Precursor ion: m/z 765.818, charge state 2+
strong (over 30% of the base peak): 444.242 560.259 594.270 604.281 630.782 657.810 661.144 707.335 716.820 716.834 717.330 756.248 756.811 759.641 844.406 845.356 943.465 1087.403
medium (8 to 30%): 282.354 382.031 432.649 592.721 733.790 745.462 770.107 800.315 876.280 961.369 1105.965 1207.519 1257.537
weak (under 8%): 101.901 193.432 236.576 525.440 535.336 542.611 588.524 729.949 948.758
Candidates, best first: {"RS(+79.97)PS(+79.97)VSSPEPAEK": "strong"}
PTMs: phosphorylation on S2 and phosphorylation on S4
Formula: C57H97N17O28P2
Explained intensity: 36%
Backbone bonds with an ion: 5 of 12
Species: Homo sapiens
Observed mass: 1529.621 Da
Annotated peaks: parent-H3PO4++ 13C = 717.33, parent-H3PO4++ = 716.83, y9 = 943.47, y8 = 844.41, parent-H2O++ = 756.81, b6-H2O = 756.25, b9 = 1087.40, y4 = 444.24, y11 = 1207.52, b10++ = 592.72

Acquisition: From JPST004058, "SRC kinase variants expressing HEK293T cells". Organism: Homo sapiens. Digestion of the proteins employed trypsin.